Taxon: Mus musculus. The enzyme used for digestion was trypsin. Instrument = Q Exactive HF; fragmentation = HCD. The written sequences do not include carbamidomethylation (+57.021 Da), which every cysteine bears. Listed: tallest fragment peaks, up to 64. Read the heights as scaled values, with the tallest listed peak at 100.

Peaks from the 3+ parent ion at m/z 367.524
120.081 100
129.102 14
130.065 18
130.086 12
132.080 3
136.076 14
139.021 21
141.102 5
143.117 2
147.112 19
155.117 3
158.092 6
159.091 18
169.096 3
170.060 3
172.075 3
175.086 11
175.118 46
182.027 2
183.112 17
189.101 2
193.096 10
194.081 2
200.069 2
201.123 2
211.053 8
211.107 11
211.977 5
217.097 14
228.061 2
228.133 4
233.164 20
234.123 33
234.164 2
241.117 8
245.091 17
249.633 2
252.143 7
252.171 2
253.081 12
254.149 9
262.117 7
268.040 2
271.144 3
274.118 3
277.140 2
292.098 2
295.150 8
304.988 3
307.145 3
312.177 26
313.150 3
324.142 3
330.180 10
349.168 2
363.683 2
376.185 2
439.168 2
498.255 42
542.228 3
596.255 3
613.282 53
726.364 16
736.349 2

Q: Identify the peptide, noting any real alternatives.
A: LNFIDWHR
Est. probability: 99%

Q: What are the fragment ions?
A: 120.081 immonium F, 613.282 y4, 175.118 y1, 498.255 y3, 234.123 internal NF-CO, 312.177 y2, 159.091 immonium W, 726.364 y5, 211.107 b2-NH3, 295.150 y2-NH3, 241.117 y3-NH3++, 262.117 internal NF, 158.092 y1-NH3, 228.133 b2, 307.145 y4++, 596.255 y4-NH3, 324.142 internal WH, 249.633 y3++, 363.683 y5++, 439.168 internal DWH, 376.185 internal FID

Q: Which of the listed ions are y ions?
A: y1, y2, y3, y4 and y5.

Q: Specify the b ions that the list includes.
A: b2.